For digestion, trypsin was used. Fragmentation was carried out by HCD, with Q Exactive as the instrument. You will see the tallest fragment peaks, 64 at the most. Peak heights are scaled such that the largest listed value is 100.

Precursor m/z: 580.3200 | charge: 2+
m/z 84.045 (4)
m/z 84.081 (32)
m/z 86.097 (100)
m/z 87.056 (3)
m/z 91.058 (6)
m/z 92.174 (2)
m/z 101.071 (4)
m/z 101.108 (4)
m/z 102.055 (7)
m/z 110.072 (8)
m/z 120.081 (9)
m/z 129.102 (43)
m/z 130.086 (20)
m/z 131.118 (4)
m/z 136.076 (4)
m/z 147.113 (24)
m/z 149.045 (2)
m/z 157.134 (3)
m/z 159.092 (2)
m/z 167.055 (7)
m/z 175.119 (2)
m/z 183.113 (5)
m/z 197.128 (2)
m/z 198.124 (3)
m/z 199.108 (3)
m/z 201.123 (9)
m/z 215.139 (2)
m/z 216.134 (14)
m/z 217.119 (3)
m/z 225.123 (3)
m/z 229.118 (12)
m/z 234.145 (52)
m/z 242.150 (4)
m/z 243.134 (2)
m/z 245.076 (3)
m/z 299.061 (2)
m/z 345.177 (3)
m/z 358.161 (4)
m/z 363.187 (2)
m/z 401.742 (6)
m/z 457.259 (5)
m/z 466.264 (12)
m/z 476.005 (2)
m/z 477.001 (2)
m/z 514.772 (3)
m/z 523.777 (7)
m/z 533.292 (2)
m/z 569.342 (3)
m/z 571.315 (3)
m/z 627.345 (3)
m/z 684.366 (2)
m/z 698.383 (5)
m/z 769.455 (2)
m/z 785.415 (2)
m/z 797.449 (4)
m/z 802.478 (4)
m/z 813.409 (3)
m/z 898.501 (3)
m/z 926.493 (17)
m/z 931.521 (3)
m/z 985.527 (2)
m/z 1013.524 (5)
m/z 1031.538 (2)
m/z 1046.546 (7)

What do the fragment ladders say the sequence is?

The precursor at m/z 580.3200 with charge 2+ has a neutral mass of 1158.625 Da.

y series read C-terminus first; origin at water plus a proton (19.018):
y1 147.113: +128.095 = K
y2 234.145: +87.032 = S
y3 363.187: +129.042 = E
y5 533.292: +170.105 = tentatively A + V, or G + L/I, order unknown
y7 802.478: +269.186 = tentatively L/I + R, order unknown
y8 931.521: +129.043 = E
y9 1046.546: +115.025 = D
Last y ion to MH+: 113.09 = L/I

b series, N-terminal residue first, counted from a proton (1.007):
b2 229.118: +228.111 = tentatively D + L/I, or E + V, or M + P, order unknown
b3 358.161: +129.043 = E
b5 627.345: +269.184 = tentatively L/I + R, order unknown
b6 684.366: +57.021 = G
b7 797.449: +113.083 = L/I
b8 926.493: +129.044 = E
b9 1013.524: +87.031 = S
Step from the final b ion to the whole peptide (MH+ - H2O): 128.10 = K

Partial sequence: LDE[gap 269.184]GLESK. Any L could be I.

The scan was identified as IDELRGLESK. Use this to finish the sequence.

The gap of 269.184 is LR, calculated 269.185.
The peptide's calculated mass is 1158.624 Da.

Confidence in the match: almost certain
Explained peaks: 84.05 imm. E-18, 84.08 imm. K-17, 86.10 imm. L/I, 101.11 imm. K, 102.06 imm. E, 129.10 y1-18, 130.09 y1-17, 147.11 y1, 201.12 a2, 215.14 int(EL-28), 216.13 y2-18, 217.12 y2-17, 225.12 int(EL-18), 229.12 b2, 234.15 y2, 243.13 int(EL), 245.08 int(DE), 345.18 y3-18, 358.16 b3, 363.19 y3, 401.74 y7^2, 457.26 y8-18^2, 466.26 y8^2, 514.77 y9-18^2, 523.78 y9^2, 533.29 y5, 571.32 p-18^2, 627.35 b5, 684.37 b6, 769.46 a7, 797.45 b7, 802.48 y7, 898.50 a8, 926.49 b8, 931.52 y8, 985.53 a9, 1013.52 b9, 1046.55 y9